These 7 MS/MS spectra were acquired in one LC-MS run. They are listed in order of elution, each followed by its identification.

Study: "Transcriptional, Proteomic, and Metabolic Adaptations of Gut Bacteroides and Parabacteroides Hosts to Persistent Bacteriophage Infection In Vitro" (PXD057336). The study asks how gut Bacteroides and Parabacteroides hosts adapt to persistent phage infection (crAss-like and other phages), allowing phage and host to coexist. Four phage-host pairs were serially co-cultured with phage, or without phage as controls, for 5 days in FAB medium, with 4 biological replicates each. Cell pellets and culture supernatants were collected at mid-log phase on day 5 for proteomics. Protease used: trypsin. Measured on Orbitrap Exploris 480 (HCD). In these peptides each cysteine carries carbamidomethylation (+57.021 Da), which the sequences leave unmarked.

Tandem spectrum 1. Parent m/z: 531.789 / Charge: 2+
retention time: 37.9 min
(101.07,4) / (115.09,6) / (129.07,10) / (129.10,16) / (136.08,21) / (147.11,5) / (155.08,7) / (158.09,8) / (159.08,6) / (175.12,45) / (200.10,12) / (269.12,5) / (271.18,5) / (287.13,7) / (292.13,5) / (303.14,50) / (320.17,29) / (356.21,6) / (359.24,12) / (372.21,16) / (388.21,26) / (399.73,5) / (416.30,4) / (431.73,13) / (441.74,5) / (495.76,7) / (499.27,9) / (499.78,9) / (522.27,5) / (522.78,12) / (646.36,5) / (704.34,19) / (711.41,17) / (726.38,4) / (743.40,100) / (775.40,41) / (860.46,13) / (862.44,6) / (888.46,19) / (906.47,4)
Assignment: YRPSAEALR
Confidence in the match: very high, 99%
PTMs: none | Share of listed intensity explained: 61%
Ion assignments: 136.08 imm. Y | 158.09 y1-NH3 | 159.08 internal-SA | 175.12 y1 | 271.18 y2-NH3 | 303.14 b2-NH3 | 320.17 b2 | 359.24 y3 | 372.21 y7(2+) | 441.74 y8-NH3(2+) | 522.78 precursor-H2O(2+) | 704.34 b6 | 726.38 y7-NH3 | 743.40 y7 | 860.46 a8 | 888.46 b8

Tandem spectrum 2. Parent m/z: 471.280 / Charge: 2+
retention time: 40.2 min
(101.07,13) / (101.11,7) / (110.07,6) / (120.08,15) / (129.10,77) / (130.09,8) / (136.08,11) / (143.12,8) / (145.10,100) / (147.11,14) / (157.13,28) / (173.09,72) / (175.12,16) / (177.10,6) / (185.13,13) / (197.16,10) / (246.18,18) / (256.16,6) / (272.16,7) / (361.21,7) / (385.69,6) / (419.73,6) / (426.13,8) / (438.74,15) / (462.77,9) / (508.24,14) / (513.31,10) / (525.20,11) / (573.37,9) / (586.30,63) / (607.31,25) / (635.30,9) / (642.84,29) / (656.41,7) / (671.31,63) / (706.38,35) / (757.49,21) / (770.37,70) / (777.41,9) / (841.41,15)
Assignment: REPALLSR
Confidence in the match: high, 90%
PTMs: none | Share of listed intensity explained: 4%
Ion assignments: 175.12 y1 | 462.77 precursor-NH3(2+) | 656.41 y6
Likely interfering peptide: TAVYM(+15.99)DVK (2+), giving 147.11 y1 | 173.09 b2 | 246.18 y2 | 272.16 b3 | 361.21 y3 | 508.24 y4 | 671.31 y5 | 770.37 y6 | 841.41 y7

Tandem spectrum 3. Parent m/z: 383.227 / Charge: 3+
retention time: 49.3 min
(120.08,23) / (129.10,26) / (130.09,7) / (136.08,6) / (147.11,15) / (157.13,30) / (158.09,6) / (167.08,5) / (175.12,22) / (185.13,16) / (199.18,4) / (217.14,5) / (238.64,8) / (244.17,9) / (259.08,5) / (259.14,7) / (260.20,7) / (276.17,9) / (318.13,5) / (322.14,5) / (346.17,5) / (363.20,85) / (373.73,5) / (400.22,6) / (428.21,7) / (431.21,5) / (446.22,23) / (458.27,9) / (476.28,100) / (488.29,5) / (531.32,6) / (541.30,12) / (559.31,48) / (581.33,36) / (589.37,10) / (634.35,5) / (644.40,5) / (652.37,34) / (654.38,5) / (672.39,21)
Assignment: KTTDLLLSTR
Confidence in the match: very high, 99%
PTMs: none | Share of listed intensity explained: 61%
Ion assignments: 158.09 y1-NH3 | 175.12 y1 | 238.64 y4(2+) | 259.14 y2-NH3 | 276.17 y2 | 318.13 internal-TTD | 346.17 y3-NH3 | 363.20 y3 | 428.21 b4-H2O | 431.21 internal-TTDL | 446.22 b4 | 458.27 y4-H2O | 476.28 y4 | 531.32 a5 | 541.30 b5-H2O | 559.31 b5 | 589.37 y5 | 644.40 a6 | 654.38 b6-H2O | 672.39 b6

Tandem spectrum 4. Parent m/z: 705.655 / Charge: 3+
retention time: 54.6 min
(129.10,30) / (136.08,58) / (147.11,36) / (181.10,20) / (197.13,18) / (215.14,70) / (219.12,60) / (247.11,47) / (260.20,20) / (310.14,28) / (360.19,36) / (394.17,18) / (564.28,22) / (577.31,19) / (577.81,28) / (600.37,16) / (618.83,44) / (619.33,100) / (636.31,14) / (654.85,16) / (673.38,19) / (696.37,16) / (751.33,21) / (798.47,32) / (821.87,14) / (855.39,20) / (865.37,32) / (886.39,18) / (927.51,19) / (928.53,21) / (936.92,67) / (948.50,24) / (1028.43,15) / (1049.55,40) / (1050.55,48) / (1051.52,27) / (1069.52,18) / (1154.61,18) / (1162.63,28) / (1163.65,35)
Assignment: EITEDREITYNDELCSK
Confidence in the match: very high, 99%
PTMs: only the fixed ones | Share of listed intensity explained: 36%
Ion assignments: 129.10 y1-H2O | 136.08 imm. Y | 147.11 y1 | 215.14 a2 | 310.14 y5-NH3(2+) | 394.17 y3 | 751.33 y6 | 821.87 y13(2+) | 855.39 b7-H2O | 865.37 y7 | 886.39 y14(2+) | 936.92 y15(2+) | 1028.43 y8 | 1069.52 b9-H2O
Likely interfering peptide: M(+15.99)VLTSSSSPGVSLK (2+), giving 247.11 b2 | 260.20 y2 | 360.19 b3 | 600.37 y6 | 948.50 y10 | 1049.55 y11 | 1162.63 y12

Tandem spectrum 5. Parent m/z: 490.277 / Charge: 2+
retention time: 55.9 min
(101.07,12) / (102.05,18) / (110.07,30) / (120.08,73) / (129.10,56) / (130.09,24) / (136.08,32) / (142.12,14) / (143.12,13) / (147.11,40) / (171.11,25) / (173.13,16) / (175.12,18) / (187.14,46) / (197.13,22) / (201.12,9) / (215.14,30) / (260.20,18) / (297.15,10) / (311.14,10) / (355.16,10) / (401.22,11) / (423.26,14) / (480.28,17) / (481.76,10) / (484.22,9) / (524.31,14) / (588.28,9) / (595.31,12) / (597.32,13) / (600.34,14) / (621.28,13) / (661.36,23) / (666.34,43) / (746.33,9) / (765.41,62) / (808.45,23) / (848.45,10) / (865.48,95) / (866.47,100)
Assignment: ITVADGYIK
Confidence in the match: very high, 99%
PTMs: none | Share of listed intensity explained: 49%
Ion assignments: 129.10 y1-H2O | 130.09 y1-NH3 | 136.08 imm. Y | 143.12 internal-VA-CO | 147.11 y1 | 171.11 internal-VA | 173.13 internal-TV-CO | 187.14 a2 | 197.13 b2-H2O | 201.12 internal-TV | 215.14 b2 | 260.20 y2 | 423.26 y3 | 480.28 y4 | 481.76 precursor-NH3(2+) | 595.31 y5 | 666.34 y6 | 765.41 y7 | 848.45 y8-H2O

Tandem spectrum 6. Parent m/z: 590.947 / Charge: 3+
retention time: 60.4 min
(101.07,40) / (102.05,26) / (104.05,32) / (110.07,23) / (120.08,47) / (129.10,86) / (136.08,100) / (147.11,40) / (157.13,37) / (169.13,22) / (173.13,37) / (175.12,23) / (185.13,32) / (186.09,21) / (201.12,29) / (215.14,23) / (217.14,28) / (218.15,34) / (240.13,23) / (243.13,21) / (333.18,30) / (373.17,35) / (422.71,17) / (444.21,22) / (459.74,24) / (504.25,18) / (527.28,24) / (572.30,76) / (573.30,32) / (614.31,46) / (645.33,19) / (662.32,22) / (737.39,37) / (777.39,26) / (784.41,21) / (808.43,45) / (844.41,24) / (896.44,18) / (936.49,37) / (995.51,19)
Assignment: QALDVEDTDGIAAMGHK
Confidence in the match: high, 90%
PTMs: none | Share of listed intensity explained: 26%
Ion assignments: 101.07 a1 | 102.05 imm. E | 104.05 imm. M | 110.07 imm. H | 129.10 y1-H2O | 147.11 y1 | 527.28 b5 | 614.31 y6 | 784.41 y8

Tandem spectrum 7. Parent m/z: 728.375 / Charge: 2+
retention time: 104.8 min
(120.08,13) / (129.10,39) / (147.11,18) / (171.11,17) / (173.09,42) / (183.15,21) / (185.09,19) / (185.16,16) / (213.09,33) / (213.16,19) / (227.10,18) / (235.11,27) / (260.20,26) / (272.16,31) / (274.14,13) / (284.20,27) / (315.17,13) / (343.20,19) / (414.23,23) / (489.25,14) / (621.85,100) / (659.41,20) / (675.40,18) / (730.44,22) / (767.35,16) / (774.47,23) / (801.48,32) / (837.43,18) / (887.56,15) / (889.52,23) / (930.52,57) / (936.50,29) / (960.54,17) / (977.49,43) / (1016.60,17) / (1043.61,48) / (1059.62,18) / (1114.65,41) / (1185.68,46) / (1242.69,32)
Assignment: DFSGIVEAVEYVK
Confidence in the match: high, 90%
PTMs: none | Share of listed intensity explained: 13%
Ion assignments: 120.08 imm. F | 129.10 y1-H2O | 147.11 y1 | 235.11 a2 | 837.43 y7 | 936.50 y8
Likely interfering peptide: TAVAAIEAAGGSVVKL (2+), giving 173.09 b2 | 260.20 y2 | 272.16 b3 | 343.20 b4 | 414.23 b5 | 659.41 y7 | 730.44 y8 | 801.48 y9 | 930.52 y10 | 1043.61 y11 | 1114.65 y12 | 1185.68 y13